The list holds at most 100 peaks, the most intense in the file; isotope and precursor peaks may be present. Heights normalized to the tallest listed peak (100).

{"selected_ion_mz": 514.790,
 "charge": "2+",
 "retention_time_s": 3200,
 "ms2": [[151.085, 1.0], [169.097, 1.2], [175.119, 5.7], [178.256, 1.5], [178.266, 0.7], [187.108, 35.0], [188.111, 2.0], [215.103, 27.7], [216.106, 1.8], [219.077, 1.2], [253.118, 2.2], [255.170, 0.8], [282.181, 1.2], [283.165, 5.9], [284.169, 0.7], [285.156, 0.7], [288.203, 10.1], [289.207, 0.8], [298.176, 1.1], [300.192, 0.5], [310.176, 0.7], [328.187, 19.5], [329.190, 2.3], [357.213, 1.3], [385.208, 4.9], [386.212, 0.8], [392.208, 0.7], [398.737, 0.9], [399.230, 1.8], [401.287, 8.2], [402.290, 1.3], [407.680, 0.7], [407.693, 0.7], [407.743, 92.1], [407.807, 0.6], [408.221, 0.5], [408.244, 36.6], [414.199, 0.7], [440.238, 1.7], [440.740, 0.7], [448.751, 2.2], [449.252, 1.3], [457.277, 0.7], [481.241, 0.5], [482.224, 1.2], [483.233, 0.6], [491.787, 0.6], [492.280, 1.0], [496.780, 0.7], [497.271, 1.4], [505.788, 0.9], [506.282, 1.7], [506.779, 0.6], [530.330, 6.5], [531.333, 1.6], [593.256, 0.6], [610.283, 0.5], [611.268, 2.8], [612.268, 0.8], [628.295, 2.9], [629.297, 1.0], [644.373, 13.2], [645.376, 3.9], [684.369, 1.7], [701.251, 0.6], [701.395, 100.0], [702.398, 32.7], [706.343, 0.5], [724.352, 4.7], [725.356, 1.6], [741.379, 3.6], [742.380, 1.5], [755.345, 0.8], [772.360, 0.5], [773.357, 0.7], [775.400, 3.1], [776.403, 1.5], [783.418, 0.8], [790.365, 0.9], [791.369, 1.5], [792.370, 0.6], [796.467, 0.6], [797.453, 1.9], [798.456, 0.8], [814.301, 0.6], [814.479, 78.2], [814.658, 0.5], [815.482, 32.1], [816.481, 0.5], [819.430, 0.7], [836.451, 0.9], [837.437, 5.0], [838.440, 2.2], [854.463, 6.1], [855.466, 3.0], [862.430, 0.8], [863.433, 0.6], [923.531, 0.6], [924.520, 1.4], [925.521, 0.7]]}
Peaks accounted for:
* 701.395 = y6
* 407.743 = y7^2
* 814.479 = y7
* 408.244 = y7^2 M+1
* 187.108 = a2
* 702.398 = y6 M+1
* 815.482 = y7 M+1
* 215.103 = b2
* 328.187 = b3
* 644.373 = y5
* 288.203 = y2
* 401.287 = y3
* 530.330 = y4
* 854.463 = b8
* 175.119 = y1
* 837.437 = b8-17
* 385.208 = b4
* 724.352 = b7-17
* 645.376 = y5 M+1
* 741.379 = b7
* 855.466 = b8 M+1
* 628.295 = b6
* 611.268 = b6-17
* 329.190 = b3 M+1
* 838.440 = b8-17 M+1
* 188.111 = a2 M+1
* 797.453 = y7-17
* 399.230 = y7-17^2
* 216.106 = b2 M+1
* 684.369 = y6-17
* 506.282 = prec-17^2
* 531.333 = y4 M+1
* 725.356 = b7-17 M+1
* 742.380 = b7 M+1
* 402.290 = y3 M+1
* 357.213 = a4
* 482.224 = b5-17
* 629.297 = b6 M+1
* 836.451 = b8-18
* 398.737 = y7-18^2
* 505.788 = prec-18^2
* 289.207 = y2 M+1
* 612.268 = b6-17 M+1
* 798.456 = y7-17 M+1
* 386.212 = b4 M+1
* 310.176 = b3-18
* 457.277 = y8^2
* 414.199 = int IGNE
* 285.156 = int IGN
* 506.779 = prec-17^2 M+1
* 796.467 = y7-18
* 816.481 = y7 M+2
* 300.192 = a3
* 610.283 = b6-18
* 481.241 = b5-18
Match: DVIGNEILR
Reliability: high
Intensity explained: 92%
Bond coverage: 8 of 8
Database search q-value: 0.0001
Organism: Homo sapiens
Neutral mass: 1027.565 Da
Stretches of unproven order: none

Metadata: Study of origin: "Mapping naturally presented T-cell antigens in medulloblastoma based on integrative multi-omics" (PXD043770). Sample species: Homo sapiens. Recorded for this sample: material: brain tumor tissue; clinical group: medulloblastoma; extract: HLA class I immunoprecipitation (W6/32). Sample preparation did not include digestion with a protease. MS instrument: Orbitrap Fusion Lumos | fragmentation: CID.